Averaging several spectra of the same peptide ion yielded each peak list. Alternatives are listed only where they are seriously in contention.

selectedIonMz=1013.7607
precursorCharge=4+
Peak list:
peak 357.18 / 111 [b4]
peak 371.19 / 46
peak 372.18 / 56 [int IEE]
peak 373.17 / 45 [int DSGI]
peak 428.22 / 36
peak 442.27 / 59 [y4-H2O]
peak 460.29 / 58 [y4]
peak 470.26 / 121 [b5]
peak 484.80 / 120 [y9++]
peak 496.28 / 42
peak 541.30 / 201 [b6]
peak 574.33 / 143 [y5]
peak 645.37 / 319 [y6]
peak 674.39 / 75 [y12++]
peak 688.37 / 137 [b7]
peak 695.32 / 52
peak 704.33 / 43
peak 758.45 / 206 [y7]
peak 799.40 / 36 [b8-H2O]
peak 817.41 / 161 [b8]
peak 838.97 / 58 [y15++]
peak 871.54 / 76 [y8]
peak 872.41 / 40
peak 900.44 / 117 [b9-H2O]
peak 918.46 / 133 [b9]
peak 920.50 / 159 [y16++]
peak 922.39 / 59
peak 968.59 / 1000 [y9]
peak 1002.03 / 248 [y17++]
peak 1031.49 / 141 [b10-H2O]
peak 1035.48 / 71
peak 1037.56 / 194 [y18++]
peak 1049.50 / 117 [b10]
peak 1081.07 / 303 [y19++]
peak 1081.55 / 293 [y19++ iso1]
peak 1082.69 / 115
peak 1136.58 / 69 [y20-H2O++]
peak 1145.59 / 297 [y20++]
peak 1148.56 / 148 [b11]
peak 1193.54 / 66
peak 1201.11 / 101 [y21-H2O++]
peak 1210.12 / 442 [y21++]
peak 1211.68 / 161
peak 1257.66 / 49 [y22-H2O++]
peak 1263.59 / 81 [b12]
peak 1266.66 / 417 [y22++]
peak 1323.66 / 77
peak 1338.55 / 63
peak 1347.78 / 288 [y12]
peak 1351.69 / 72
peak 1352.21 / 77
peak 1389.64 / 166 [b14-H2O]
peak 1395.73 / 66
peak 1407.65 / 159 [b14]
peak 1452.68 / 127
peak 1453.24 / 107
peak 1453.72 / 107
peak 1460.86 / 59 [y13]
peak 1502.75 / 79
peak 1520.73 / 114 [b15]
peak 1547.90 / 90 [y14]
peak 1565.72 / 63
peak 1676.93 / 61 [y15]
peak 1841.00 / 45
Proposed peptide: AGVELAFETMVDSGIIEESAYYESLHELPLIANTIAR
Confidence in the match: very high
Next best: -
Formula: C181H283N43O60S
Matched intensity: 82%
Backbone bonds with an ion: 27 of 36
Source protein: Ketol-acid reductoisomerase (NADP(+)) (ilvC, P05793)
Protein's organism: Escherichia coli
Stretches of unproven order: A1-E4, S13-G14, H26-L28, T34-R37

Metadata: The analysed material came from Escherichia coli. Fragment ions were generated by HCD.